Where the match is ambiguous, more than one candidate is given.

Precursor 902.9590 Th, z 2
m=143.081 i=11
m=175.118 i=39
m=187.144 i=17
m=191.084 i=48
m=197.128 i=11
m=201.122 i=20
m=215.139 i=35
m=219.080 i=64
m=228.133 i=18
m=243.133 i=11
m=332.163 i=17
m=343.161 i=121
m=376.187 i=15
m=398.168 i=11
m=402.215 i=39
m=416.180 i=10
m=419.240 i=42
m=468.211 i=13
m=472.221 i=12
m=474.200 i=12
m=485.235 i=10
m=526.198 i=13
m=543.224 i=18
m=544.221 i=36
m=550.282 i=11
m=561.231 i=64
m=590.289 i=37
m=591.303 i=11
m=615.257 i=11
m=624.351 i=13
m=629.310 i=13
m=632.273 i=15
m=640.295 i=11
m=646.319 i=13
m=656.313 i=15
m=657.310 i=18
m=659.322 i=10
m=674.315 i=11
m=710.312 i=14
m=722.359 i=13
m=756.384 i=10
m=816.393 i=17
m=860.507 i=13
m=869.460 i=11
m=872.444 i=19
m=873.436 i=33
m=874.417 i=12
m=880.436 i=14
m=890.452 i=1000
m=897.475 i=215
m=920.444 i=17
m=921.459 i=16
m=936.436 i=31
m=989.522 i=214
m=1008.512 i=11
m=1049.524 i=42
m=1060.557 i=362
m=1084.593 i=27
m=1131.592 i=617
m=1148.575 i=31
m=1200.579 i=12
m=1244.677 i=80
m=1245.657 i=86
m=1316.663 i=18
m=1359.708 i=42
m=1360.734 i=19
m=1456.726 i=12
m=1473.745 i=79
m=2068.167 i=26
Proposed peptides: {"SMLNDIAAVPATAMPFR": "secure, 99%"}
Mods: none
Chemical formula: C79H129N21O23S2
Calculated mass: 1803.9012 Da
Precursor mass error: +1.3 ppm
Share of listed intensity explained: 75%
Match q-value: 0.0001
Protein: Fatty acid synthase (FASN, P49327)
Protein's organism: Homo sapiens
Observed mass: 1803.903 Da
Cleavage: one end was not made by the enzyme
Peak annotations:
143.08: int AA
175.12: y1
191.08: a2
197.13: int VP
219.08: b2
228.13: int LN
332.16: b3
343.16: int LND
402.22: y3-NH3
419.24: y3
472.22: int PATAM
474.20: int MLND
543.22: b5-H2O
550.28: y4
561.23: b5
646.32: a6
674.32: b6
722.36: y6
816.39: b8
872.44: y8-H2O
890.45: y8
989.52: y9
1060.56: y10
1131.59: y11
1244.68: y12
1359.71: y13
1456.73: y14-NH3
1473.75: y14

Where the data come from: Sample source (organism): Homo sapiens. Sample details: strain: HCT116; material: cells; treatment: doxorubicin and biotin; dose: doxorubicin 1 µM; biotin 50 µM; time: 24 h; medium: McCoy's 5A with dialyzed FBS; extract: streptavidin enrichment of biotinylated proteins. The protease here was trypsin. Measured on Q Exactive. These are deconvoluted peaks, so an ion of higher charge, the precursor included, can appear at its 1+ m/z.